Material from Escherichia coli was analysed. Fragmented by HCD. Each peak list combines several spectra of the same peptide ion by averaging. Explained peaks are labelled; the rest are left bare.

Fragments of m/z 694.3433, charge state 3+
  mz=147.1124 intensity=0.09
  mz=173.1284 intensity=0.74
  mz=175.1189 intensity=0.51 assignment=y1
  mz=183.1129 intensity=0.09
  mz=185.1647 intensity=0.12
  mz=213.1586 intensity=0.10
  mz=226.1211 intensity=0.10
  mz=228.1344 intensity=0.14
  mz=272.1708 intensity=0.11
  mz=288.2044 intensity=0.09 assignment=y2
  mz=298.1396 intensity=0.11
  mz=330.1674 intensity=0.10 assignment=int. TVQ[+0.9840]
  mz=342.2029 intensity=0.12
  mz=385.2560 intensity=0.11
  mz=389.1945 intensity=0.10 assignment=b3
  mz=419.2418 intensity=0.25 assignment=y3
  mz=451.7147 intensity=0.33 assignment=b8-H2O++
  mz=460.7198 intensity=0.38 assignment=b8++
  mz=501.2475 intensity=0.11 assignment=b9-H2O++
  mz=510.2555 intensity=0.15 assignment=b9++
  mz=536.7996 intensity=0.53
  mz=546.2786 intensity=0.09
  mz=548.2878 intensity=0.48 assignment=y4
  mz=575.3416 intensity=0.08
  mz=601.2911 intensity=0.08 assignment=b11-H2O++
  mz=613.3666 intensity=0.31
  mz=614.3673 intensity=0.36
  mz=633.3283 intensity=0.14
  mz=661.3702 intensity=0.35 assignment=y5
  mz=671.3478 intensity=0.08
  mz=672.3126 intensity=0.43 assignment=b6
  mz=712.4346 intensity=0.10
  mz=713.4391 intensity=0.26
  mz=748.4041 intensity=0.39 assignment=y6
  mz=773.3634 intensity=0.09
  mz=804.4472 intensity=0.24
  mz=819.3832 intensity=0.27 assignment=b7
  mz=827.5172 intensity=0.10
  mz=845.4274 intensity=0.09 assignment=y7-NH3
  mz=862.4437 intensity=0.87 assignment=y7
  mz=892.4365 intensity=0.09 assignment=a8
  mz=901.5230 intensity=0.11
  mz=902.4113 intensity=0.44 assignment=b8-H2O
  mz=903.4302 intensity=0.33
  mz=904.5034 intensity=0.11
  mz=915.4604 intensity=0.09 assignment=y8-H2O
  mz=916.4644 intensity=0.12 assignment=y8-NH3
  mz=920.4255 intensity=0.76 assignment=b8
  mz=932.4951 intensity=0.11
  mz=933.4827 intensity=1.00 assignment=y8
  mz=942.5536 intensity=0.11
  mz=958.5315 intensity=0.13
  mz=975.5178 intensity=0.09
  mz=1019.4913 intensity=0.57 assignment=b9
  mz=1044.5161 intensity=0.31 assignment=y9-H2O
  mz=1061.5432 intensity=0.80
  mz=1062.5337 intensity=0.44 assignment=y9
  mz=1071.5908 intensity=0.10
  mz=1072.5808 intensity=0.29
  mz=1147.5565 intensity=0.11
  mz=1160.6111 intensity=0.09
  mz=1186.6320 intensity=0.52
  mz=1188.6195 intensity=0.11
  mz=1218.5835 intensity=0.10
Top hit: MTRPGEFTVQ[+0.9840]ANSIEMIR
Certainty: moderate, 65%
Competing matches: MTRPGEFTVQAN[+0.9840]SIEMIR [very weak, 30%]
Protein match: Penicillin-binding protein 1B (mrcB, P02919); Position in protein: 139-156